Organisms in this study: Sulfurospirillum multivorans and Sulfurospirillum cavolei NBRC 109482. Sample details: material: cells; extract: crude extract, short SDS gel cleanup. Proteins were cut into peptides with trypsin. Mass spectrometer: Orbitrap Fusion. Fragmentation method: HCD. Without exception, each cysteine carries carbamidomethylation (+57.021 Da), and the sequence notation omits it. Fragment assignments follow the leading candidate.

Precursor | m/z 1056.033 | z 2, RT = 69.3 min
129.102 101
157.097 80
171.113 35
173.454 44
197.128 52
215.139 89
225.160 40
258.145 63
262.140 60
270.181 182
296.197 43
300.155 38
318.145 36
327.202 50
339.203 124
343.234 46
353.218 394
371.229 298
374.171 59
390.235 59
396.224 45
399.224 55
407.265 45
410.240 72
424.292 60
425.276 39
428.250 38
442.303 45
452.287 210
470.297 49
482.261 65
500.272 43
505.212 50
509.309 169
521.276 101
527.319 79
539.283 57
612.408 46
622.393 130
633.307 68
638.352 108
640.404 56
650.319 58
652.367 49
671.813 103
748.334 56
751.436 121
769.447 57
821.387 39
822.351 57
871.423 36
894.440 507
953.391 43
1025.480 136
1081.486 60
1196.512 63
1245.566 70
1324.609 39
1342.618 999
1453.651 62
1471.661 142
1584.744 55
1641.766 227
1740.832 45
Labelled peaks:
ion	m/z
y11+	1342.618
y7+	894.440
b4-H2O+	353.218
b4+	371.229
y14+	1641.766
b5-H2O+	452.287
b3+	270.181
b6-H2O+	509.309
y12+	1471.661
y8+	1025.480
b7-H2O+	622.393
b8-H2O+	751.436
y11++	671.813
a2+	129.102
y4+	521.276
int(LT)	215.139
b2+	157.097
b6+	527.319
y10+	1245.566
int(PFEMK)	633.307
int(TVG)	258.145
y12-H2O+	1453.651
y2+	262.140
int(PFE)	374.171
y3+	390.235
y5+	650.319
b8+	769.447
b7+	640.404
int(PFEMKD)	748.334
y13+	1584.744
int(VGLE)	399.224
int(LT-H2O)	197.128
int(MPFE)	505.212
b5+	470.297
a4+	343.234
a7+	612.408
y15+	1740.832
a5+	442.303
y14++	821.387
y11-H2O+	1324.609
int(GLE)	300.155
int(PGY)	318.145
int(GL)	171.113
Peptide: GVLTVGLEPGYMPFEMKDK - 0.99
Mods: none; Theoretical neutral mass: 2110.0479 Da; Explained intensity: 82%; Backbone bonds with an ion: 14 of 18; Order taken from the database: G1-V2, G10-Y11, P13-F14, D18-K19